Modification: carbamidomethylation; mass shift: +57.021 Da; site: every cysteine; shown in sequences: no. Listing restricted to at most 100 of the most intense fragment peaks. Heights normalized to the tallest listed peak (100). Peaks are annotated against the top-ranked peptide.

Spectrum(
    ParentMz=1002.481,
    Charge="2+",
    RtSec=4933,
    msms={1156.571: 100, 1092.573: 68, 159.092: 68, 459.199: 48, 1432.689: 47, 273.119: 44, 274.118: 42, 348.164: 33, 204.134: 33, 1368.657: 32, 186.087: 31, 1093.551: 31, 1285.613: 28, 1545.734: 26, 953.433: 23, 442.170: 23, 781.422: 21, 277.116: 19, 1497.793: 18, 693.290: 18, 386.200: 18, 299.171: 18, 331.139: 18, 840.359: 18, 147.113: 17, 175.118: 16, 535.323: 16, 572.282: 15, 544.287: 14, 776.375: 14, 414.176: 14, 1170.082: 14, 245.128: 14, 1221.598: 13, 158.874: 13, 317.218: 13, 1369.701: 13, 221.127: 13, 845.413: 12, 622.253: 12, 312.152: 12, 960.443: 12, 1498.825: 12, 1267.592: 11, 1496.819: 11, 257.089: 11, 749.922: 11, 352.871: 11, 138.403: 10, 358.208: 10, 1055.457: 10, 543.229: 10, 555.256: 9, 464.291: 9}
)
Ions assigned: y1 (147.113) | immonium W (159.092) | GQ internal (186.087) | y2 (204.134) | SGQ internal (273.119) | b2 (274.118) | FE internal (277.116) | GQI internal (299.171) | y3 (317.218) | b3 (331.139) | SGQI internal (386.200) | b4-17 (442.170) | b4 (459.199) | y4 (464.291) | y5 (535.323) | a5 (544.287) | b5-17 (555.256) | b5 (572.282) | PVDYM(ox) internal (622.253) | PVDYM(ox)A internal (693.290) | y7-64 (781.422) | y7 (845.413) | y8 (960.443) | y10-64 (1092.573) | y10 (1156.571) | y11-18 (1267.592) | y11 (1285.613) | y12 (1432.689)
Best match: WSGQIFEPVDYM(ox)AFIGK [high]
Modifications: oxidation on M12
Share of listed intensity explained: 66%
Backbone bonds with an ion: 13 of 16
Protein: Rieske domain-containing protein (ASPBRDRAFT_43625, A0A1L9UKJ0)
Taxon: Aspergillus brasiliensis
Observed mass: 2002.947 Da
Order taken from the database: W1-S2, P8-V9, Y11-M12

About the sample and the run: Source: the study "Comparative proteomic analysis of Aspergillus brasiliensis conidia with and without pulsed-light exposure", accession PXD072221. Sampled organism(s): Aspergillus brasiliensis CBS 101740. The protease here was trypsin. Instrument: Q Exactive HF.